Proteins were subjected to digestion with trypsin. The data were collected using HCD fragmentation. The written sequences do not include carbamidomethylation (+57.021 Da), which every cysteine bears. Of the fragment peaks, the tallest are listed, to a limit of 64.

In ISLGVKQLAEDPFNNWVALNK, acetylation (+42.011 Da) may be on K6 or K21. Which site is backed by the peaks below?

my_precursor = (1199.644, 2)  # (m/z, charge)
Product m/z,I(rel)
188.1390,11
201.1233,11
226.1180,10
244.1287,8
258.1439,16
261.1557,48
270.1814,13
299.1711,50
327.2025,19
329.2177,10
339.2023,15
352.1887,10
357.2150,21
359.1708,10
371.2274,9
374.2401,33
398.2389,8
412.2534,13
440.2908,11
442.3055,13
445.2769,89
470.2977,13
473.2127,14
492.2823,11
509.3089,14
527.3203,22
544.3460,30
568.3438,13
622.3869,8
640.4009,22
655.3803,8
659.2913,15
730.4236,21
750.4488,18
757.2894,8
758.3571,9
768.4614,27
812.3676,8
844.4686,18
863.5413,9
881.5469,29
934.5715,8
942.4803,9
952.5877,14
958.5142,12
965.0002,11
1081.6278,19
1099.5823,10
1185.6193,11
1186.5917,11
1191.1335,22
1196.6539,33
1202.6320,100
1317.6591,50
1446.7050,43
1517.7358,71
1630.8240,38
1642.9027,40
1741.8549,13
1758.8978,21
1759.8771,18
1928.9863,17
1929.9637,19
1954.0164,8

Checked against y4 at 445.2769, y10 at 1202.6320 and y13 at 1517.7358: K6 fits, no fit for K21. The answer is K6, corresponding to ISLGVK[Acetyl]QLAEDPFNNWVALNK.

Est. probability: 90%
Fragment assignments:
y2 261.1557
y3 374.2401
y4 445.2769
y5 544.3460
y6 730.4236
y7 844.4686
y8 958.5142
y10 1202.6320
y11 1317.6591
y12 1446.7050
y13 1517.7358
y14 1630.8240
y15 1758.8978
y16 1928.9863
y16^2 965.0002
y19^2 1099.5823
b2 201.1233
b4 371.2274
b5 470.2977
b6 640.4009
b7 768.4614
b8 881.5469
b9 952.5877
b10 1081.6278
b11 1196.6539
b17 1954.0164
y2-NH3 244.1287
y3-NH3 357.2150
y5-NH3 527.3203
y15-NH3 1741.8549
b6-H2O 622.3869
b7-H2O 750.4488
b8-H2O 863.5413
b9-H2O 934.5715
a5 442.3055
precursor-NH3^2 1191.1335
internal-SLG 258.1439
internal-VK[Acetyl] 270.1814
internal-K[Acetyl]Q 299.1711
internal-GVK[Acetyl] 327.2025
internal-PFN 359.1708
internal-VK[Acetyl]Q 398.2389
internal-K[Acetyl]QL 412.2534
internal-PFNN 473.2127
internal-PFNNW 659.2913